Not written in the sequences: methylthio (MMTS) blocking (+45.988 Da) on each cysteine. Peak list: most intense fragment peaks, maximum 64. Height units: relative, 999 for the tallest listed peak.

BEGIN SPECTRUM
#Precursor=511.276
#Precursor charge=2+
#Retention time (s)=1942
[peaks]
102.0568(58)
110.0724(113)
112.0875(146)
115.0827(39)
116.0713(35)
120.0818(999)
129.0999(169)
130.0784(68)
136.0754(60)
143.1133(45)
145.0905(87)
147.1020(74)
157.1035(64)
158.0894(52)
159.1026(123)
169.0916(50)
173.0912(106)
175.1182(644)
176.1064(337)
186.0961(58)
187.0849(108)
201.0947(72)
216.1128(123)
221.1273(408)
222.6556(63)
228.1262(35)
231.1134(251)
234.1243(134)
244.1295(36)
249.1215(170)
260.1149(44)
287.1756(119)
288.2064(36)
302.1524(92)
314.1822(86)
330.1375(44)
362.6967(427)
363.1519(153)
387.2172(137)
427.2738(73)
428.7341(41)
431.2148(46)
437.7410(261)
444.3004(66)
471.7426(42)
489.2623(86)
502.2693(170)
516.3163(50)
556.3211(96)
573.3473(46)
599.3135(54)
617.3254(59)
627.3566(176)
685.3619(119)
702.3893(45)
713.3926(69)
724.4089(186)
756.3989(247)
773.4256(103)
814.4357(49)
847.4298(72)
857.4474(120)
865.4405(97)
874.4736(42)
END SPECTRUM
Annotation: 175.1182 = y1 +R, 444.3004 = y3 +LR, 573.3473 = y4 +E, 287.1756 = y4²⁺, 702.3893 = y5 +E, 773.4256 = y6 +A, 387.2172 = y6²⁺, 874.4736 = y7 +T, 437.7410 = y7²⁺, 249.1215 = b2 +FT, 847.4298 = b7, 158.0894 = y1-NH3, 427.2738 = y3-NH3, 556.3211 = y4-NH3, 685.3619 = y5-NH3, 756.3989 = y6-NH3, 857.4474 = y7-NH3, 428.7341 = y7-H2O²⁺, 231.1134 = b2-H2O, 302.1524 = b3-H2O, 221.1273 = a2, 502.2693 = parent-H2O²⁺, 173.0912 = int. TA, 112.0875 = Imm-R-NH3, 120.0818 = Imm-F
ID: FTAEELRR, probability 99%
Modified residues: none | Chemical formula: C44H72N14O14 | Calculated monoisotopic mass: 1020.5352 Da | Intensity explained: 56% | Backbone bonds with an ion: 6 of 7 | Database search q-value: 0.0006 | Protein match: Tr-type G domain-containing protein (KY290_033912, A0ABQ7U3L4) | Protein's organism: Solanum tuberosum | Measured neutral mass: 1020.537 Da

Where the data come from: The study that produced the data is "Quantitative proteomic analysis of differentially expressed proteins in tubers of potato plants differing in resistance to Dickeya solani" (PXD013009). The analysed material came from Solanum tuberosum. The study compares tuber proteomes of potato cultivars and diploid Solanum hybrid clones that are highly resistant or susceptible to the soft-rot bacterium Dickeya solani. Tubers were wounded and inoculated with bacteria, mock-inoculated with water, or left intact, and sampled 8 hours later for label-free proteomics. Sample conditions: material: tuber tissue. enzyme=trypsin. Instrument = Q Exactive.